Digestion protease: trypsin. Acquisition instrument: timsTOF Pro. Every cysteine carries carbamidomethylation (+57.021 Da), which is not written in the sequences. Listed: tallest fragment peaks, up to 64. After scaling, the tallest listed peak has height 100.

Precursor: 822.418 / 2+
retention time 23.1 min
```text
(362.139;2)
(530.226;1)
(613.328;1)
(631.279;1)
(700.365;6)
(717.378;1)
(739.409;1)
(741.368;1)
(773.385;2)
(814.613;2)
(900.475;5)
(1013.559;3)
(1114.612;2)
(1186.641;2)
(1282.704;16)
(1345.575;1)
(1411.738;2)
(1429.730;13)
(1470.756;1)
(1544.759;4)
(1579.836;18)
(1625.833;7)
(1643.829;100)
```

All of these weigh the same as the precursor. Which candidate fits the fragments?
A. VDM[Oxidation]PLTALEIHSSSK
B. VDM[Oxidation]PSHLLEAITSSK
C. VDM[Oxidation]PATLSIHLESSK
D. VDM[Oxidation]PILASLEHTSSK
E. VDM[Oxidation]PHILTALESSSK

It's C: VDM[Oxidation]PATLSIHLESSK.

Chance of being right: 99%
Fragment ions: parent 1643.83 | y12 1282.70 | y13 1429.73 | y6 700.37 | y8 900.48 | y14 1544.76 | y9 1013.56 | y13-H2O 1411.74 | b3 362.14 | y10 1114.61 | b6 631.28 | b5 530.23